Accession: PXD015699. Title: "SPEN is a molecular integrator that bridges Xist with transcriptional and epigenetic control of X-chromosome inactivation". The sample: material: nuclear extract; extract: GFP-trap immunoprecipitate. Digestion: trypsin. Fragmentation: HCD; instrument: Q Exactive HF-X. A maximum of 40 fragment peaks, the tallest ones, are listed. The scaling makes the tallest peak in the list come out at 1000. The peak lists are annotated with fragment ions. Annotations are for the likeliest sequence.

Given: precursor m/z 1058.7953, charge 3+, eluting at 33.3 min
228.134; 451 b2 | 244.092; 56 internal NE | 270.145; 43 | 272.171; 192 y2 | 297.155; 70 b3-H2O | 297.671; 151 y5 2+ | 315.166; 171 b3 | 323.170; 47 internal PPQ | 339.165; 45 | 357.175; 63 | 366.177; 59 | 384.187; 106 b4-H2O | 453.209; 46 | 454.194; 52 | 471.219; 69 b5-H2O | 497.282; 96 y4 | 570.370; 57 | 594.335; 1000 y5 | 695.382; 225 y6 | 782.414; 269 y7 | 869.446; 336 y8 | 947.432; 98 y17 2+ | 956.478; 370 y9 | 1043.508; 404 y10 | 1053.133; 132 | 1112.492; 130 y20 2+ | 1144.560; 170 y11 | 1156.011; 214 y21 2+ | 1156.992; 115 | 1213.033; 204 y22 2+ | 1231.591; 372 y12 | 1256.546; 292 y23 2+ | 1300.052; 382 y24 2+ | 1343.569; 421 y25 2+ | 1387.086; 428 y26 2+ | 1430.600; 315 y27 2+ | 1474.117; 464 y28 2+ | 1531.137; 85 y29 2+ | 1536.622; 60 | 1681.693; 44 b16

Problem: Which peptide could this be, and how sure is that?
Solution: LNSSSSSSNSSNEREDFDSTSSSSTPPQPR (very strong, 99%)

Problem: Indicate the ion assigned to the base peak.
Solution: That's y5 at m/z 594.335, in other words the last 5 residues (PPQPR), charge 1+.

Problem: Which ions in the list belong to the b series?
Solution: b2, b3 and b16.

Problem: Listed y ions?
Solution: y2, y4, y5, y6, y7, y8, y9, y10, y11, y12, y17, y20, y21, y22, y23, y24, y25, y26, y27, y28 and y29.